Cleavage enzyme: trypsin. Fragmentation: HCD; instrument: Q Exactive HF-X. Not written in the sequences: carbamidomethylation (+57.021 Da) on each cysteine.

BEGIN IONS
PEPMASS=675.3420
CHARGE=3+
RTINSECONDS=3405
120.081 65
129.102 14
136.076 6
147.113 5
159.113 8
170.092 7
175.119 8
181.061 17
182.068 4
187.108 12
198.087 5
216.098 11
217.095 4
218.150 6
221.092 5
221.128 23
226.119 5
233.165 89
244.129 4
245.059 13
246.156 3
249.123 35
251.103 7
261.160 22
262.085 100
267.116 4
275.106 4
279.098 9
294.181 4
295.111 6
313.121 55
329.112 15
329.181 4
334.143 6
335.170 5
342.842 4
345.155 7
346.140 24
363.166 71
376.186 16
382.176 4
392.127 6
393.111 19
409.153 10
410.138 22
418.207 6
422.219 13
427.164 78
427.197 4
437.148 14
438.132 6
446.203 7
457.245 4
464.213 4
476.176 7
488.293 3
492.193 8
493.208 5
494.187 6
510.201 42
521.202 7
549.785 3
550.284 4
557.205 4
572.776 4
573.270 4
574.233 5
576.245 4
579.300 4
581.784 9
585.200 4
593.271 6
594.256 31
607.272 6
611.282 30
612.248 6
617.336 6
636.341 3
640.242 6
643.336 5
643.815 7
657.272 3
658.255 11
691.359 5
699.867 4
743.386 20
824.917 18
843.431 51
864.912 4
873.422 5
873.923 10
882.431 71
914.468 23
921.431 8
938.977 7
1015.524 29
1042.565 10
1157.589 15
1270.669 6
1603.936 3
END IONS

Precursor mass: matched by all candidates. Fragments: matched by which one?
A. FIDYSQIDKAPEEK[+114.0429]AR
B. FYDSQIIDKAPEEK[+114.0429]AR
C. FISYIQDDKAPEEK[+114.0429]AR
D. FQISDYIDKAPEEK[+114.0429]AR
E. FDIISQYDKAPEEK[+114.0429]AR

A
The number of matched b and y ions is 18 for A, 12 for B, 13 for C, 12 for D and 13 for E.

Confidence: secure, 99%
Marked peaks:
120.081 → F immonium
136.076 → Y immonium
175.119 → y1+
233.165 → a2+
246.156 → y2+
261.160 → b2+
329.181 → SQI internal
376.186 → b3+
422.219 → y6++
488.293 → y3+
494.187 → DYSQ internal
550.284 → y13+++
579.300 → y9++
617.336 → y4+
691.359 → y11-NH3++
699.867 → y11++
743.386 → y12++
824.917 → y13++
843.431 → y6+
873.422 → y14-H2O++
873.923 → y14-NH3++
882.431 → y14++
914.468 → y7+
938.977 → y15++
1042.565 → y8+
1157.589 → y9+
1270.669 → y10+